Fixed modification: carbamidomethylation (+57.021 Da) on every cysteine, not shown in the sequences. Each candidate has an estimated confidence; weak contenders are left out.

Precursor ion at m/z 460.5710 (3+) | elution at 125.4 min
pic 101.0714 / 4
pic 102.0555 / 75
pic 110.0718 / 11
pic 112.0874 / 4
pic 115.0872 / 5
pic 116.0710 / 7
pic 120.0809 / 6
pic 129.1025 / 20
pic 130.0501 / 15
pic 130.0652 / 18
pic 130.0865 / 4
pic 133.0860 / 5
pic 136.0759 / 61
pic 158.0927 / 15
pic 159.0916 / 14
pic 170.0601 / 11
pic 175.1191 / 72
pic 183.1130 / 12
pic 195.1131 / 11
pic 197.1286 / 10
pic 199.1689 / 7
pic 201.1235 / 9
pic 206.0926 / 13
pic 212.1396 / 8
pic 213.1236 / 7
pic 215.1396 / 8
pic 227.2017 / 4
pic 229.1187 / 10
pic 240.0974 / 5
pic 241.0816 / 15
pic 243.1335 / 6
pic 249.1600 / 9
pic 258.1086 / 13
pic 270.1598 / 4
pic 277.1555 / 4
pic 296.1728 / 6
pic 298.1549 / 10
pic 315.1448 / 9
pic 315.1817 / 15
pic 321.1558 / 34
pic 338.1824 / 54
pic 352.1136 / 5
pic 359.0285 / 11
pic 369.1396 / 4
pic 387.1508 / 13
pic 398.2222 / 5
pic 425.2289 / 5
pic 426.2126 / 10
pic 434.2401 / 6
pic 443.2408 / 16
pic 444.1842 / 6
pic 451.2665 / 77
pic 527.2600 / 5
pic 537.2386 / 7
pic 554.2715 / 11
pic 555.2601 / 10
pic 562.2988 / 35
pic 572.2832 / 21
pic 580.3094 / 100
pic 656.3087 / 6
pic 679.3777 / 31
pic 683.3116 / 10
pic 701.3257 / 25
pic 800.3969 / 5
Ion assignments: y_1 = 175.1191; y_2 = 338.1824; y_3 = 451.2665; y_4 = 580.3094; y_5 = 679.3777; b_2 = 315.1817; b_2^2+ = 158.0927; b_3 = 443.2408; b_4 = 572.2832; b_5 = 701.3257; b_6 = 800.3969; y_2-17 = 321.1558; y_3-17 = 434.2401; y_4-18 = 562.2988; b_2-17 = 298.1549; b_3-18 = 425.2289; b_3-17 = 426.2126; b_4-18 = 554.2715; b_4-17 = 555.2601; b_5-18 = 683.3116; internal EV-28 = 201.1235; internal EL-28 = 215.1396; internal EV = 229.1187; internal QE-18 = 240.0974; internal EL = 243.1335; internal LY-28 = 249.1600; internal QE = 258.1086; internal LY = 277.1555; internal WQ = 315.1448; internal QEE-18 = 369.1396; internal QEE = 387.1508; imm Q = 101.0714; imm E = 102.0555; imm R-17 = 112.0874; imm Y = 136.0759; imm W = 159.0916
What it could be:
* KWQEEVELYR (almost certain, 99%)
Mods: none; Intensity explained: 77%; Cleavages seen: 8 of 9; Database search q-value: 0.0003; Source protein: Apolipoprotein A-I (APOA1, P02648); Protein positions: 130-139; Residues whose order the peaks leave open: K1-W2

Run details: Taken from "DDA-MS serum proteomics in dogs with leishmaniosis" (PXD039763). organism=Canis lupus familiaris. Pooled serum digested with trypsin, optionally ProteoMiner-enriched or SCX-fractionated (100, 200, 400 mM NH4HCO3); iRT peptides added; nanoLC 120 min gradient, Q Exactive Plus DDA Top10. Sample details: material: serum; extract: SCX elution 100 mM NH4HCO3. Enzyme: trypsin.